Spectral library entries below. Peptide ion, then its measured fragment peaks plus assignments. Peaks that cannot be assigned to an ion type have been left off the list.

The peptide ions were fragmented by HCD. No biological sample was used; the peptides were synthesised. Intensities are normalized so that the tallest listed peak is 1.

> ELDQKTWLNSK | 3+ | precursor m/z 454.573
peak 129.102 I=0.160 "y1-H2O"
peak 147.113 I=0.051 "y1"
peak 159.092 I=0.222 "immonium W"
peak 215.139 I=0.224 "a2"
peak 225.123 I=0.275 "b2-H2O"
peak 231.140 I=0.046 "y4++"
peak 234.145 I=0.119 "y2"
peak 244.093 I=0.114 "DQ internal"
peak 315.666 I=0.056 "y5-NH3++"
peak 331.161 I=0.055 "y3-NH3"
peak 340.150 I=0.129 "b3-H2O"
peak 348.187 I=0.333 "y3"
peak 357.177 I=0.068 "LDQ internal"
peak 373.864 I=0.048 "y9+++"
peak 430.238 I=0.050 "y7-NH3++"
peak 438.750 I=0.311 "y7++"
peak 461.272 I=0.582 "y4"
peak 468.208 I=0.046 "b4-H2O"
peak 493.774 I=0.222 "y8-H2O++"
peak 494.268 I=0.478 "y8-NH3++"
peak 502.780 I=0.211 "y8++"
peak 551.288 I=0.130 "y9-H2O++"
peak 551.782 I=0.251 "y9-NH3++"
peak 560.293 I=1.000 "y9++"
peak 616.836 I=0.073 "y10++"
peak 647.351 I=0.249 "y5"
peak 697.352 I=0.125 "b6-H2O"
peak 748.399 I=0.180 "y6"
peak 876.494 I=0.049 "y7"
peak 883.431 I=0.047 "b7-H2O"
How sure: 99%

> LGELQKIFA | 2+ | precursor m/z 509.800
peak 120.081 I=0.301 "immonium F"
peak 171.113 I=0.203 "b2"
peak 237.123 I=1.000 "y2"
peak 261.160 I=0.038 "IF internal"
peak 272.161 I=0.029 "a3"
peak 300.156 I=0.349 "b3"
peak 350.208 I=0.040 "y3"
peak 370.245 I=0.039 "LQK internal"
peak 385.245 I=0.066 "a4"
peak 389.255 I=0.110 "KIF internal"
peak 391.742 I=0.161 "b7++"
peak 413.239 I=0.168 "b4"
peak 415.742 I=0.039 "y7-H2O++"
peak 424.748 I=0.082 "y7++"
peak 453.260 I=0.036 "y8++"
peak 456.272 I=0.028 "b8-H2O++"
peak 456.765 I=0.086 "b8-NH3++"
peak 465.277 I=0.553 "b8++"
peak 478.303 I=0.199 "y4"
peak 500.795 I=0.144 "p-H2O++"
peak 541.299 I=0.179 "b5"
peak 589.339 I=0.027 "y5-NH3"
peak 606.361 I=0.272 "y5"
peak 669.394 I=0.133 "b6"
peak 719.446 I=0.201 "y6"
peak 764.467 I=0.045 "b7-H2O"
peak 765.458 I=0.035 "b7-NH3"
peak 782.478 I=0.772 "b7"
peak 848.489 I=0.097 "y7"
peak 905.510 I=0.187 "y8"
peak 929.546 I=0.091 "b8"
How sure: 99%

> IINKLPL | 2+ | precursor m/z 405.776
peak 199.180 I=0.980 "a2"
peak 227.175 I=0.438 "b2"
peak 229.155 I=0.361 "y2"
peak 243.145 I=0.155 "NK internal"
peak 340.230 I=0.058 "b6++"
peak 341.219 I=0.021 "b3"
peak 342.239 I=0.093 "y3"
peak 349.233 I=0.056 "y6++"
peak 356.229 I=0.617 "INK internal"
peak 397.262 I=0.014 "p-NH3++"
peak 451.302 I=0.025 "b4-H2O"
peak 453.281 I=0.022 "NKLP internal"
peak 469.313 I=0.238 "b4"
peak 564.387 I=0.051 "b5-H2O"
peak 582.397 I=0.181 "b5"
peak 584.376 I=1.000 "y5"
peak 679.450 I=0.013 "b6"
peak 680.439 I=0.010 "y6-NH3"
peak 697.461 I=0.284 "y6"
How sure: 99%

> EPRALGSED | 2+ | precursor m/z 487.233
peak 116.034 I=0.049 "y1-H2O"
peak 134.045 I=0.730 "y1"
peak 199.071 I=0.216 "SE-H2O internal"
peak 217.082 I=0.176 "SE internal"
peak 245.077 I=0.639 "y2-H2O"
peak 256.093 I=0.085 "GSE-H2O internal"
peak 263.087 I=0.248 "y2"
peak 274.103 I=0.068 "GSE internal"
peak 303.671 I=0.040 "b6-H2O++"
peak 332.109 I=0.083 "y3-H2O"
peak 347.188 I=0.105 "b7-H2O++"
peak 350.119 I=0.091 "y3"
peak 389.130 I=0.113 "y4-H2O"
peak 407.141 I=0.125 "y4"
peak 411.709 I=0.125 "b8-H2O++"
peak 420.714 I=0.103 "b8++"
peak 422.712 I=0.038 "y8++"
peak 436.230 I=0.115 "b4-H2O"
peak 478.226 I=0.070 "p-H2O++"
peak 520.225 I=0.038 "y5"
peak 549.314 I=0.488 "b5-H2O"
peak 567.325 I=0.136 "b5"
peak 606.336 I=0.721 "b6-H2O"
peak 624.347 I=0.099 "b6"
peak 693.368 I=1.000 "b7-H2O"
peak 711.378 I=0.247 "b7"
peak 822.410 I=0.666 "b8-H2O"
peak 840.421 I=0.291 "b8"
How sure: 99%

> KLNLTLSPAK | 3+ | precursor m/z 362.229
peak 129.102 I=0.308 "y1-H2O"
peak 130.086 I=0.122 "y1-NH3"
peak 147.113 I=0.351 "y1"
peak 158.105 I=0.130 "y3++"
peak 169.097 I=0.109 "PA internal"
peak 185.092 I=0.104 "SP internal"
peak 201.621 I=0.095 "y4++"
peak 218.149 I=0.224 "y2"
peak 228.135 I=0.109 "LN internal"
peak 249.160 I=0.312 "y5-H2O++"
peak 256.129 I=0.083 "SPA internal"
peak 276.679 I=0.134 "b5-H2O++"
peak 315.203 I=1.000 "y3"
peak 339.202 I=0.173 "b3-NH3"
peak 356.229 I=0.316 "b3"
peak 402.234 I=0.783 "y4"
peak 441.318 I=0.128 "a4"
peak 452.286 I=0.170 "b4-NH3"
peak 469.313 I=0.407 "b4"
peak 497.309 I=0.136 "y5-H2O"
peak 515.319 I=0.503 "y5"
peak 552.350 I=0.292 "b5-H2O"
peak 570.362 I=0.228 "b5"
peak 616.363 I=0.092 "y6"
peak 683.445 I=0.094 "b6"
How sure: 99%

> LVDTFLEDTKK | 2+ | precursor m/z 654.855
peak 129.102 I=0.052 "y1-H2O"
peak 147.113 I=0.128 "y1"
peak 185.165 I=0.998 "a2"
peak 213.160 I=0.747 "b2"
peak 217.082 I=0.050 "DT internal"
peak 275.206 I=0.039 "y2"
peak 328.187 I=0.311 "b3"
peak 376.256 I=0.176 "y3"
peak 411.226 I=0.042 "b4-H2O"
peak 429.235 I=0.176 "b4"
peak 477.237 I=0.052 "DTFL internal"
peak 539.771 I=0.064 "y9-H2O++"
peak 548.313 I=0.064 "a5"
peak 548.780 I=0.898 "y9++"
peak 558.290 I=0.095 "b5-H2O"
peak 576.305 I=0.130 "b5"
peak 598.315 I=0.372 "y10++"
peak 620.326 I=0.269 "y5"
peak 645.853 I=0.759 "p-H2O++"
peak 689.385 I=0.070 "b6"
peak 733.410 I=0.410 "y6"
peak 880.476 I=0.273 "y7"
peak 933.461 I=0.053 "b8"
peak 981.529 I=0.241 "y8"
peak 1078.545 I=0.058 "y9-H2O"
peak 1096.554 I=1.000 "y9"
peak 1195.636 I=0.047 "y10"
How sure: 99%